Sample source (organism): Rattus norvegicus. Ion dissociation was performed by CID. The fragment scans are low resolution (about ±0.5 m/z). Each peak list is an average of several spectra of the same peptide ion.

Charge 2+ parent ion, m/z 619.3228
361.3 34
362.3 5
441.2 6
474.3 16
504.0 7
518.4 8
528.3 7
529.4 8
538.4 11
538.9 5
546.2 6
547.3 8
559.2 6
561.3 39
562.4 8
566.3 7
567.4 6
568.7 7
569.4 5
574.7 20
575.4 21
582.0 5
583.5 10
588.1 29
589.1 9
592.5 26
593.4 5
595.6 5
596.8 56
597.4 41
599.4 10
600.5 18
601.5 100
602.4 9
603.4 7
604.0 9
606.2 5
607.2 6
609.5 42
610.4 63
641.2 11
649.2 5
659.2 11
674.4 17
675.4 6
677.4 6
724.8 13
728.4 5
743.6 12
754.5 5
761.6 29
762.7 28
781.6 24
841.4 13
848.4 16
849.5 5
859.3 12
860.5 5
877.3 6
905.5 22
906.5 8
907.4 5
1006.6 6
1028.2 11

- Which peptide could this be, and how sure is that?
  SGSTGSSLSISVR
Confidence: near certain, 99%

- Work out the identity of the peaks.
  361.3: y3 | 474.3: y4 | 546.2: b7-H2O | 561.3: y5 | 562.4: y5 13C | 610.4: p-H2O^2+ | 659.2: b8-H2O | 674.4: y6 | 675.4: y6 13C | 677.4: b8 | 848.4: y8 | 877.3: b10 | 905.5: y9 | 906.5: y9 13C | 1006.6: y10